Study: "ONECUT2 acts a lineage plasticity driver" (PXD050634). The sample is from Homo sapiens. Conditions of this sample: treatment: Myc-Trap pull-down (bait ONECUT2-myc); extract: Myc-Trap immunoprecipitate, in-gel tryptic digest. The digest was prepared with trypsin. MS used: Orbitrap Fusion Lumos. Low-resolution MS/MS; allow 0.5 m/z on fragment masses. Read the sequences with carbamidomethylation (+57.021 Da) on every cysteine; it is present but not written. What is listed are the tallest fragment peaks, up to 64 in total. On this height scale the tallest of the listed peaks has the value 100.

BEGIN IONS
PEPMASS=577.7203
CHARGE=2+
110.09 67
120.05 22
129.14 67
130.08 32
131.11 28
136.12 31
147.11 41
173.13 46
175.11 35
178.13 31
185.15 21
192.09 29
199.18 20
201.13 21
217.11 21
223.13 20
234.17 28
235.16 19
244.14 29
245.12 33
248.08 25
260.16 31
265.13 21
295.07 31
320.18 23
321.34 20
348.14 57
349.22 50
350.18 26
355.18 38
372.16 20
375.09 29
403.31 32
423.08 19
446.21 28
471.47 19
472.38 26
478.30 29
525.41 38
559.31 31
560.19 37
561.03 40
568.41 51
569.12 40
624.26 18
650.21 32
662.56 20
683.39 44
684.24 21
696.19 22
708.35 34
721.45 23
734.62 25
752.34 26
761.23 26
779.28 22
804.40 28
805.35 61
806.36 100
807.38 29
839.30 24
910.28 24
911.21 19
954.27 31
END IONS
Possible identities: {"EDMECDDLK": 0.98}
Formula: C44H71N11O21S2
Share of listed intensity explained: 21%
Bond coverage: 6 of 8
Species: Homo sapiens
Matched peaks:
129.14,y1-18
348.14,a3
568.41,precursor-18^2+
147.11,y1
245.12,b2
650.21,y5
260.16,y2
375.09,y3
761.23,y6-18
910.28,y7
779.28,y6
217.11,a2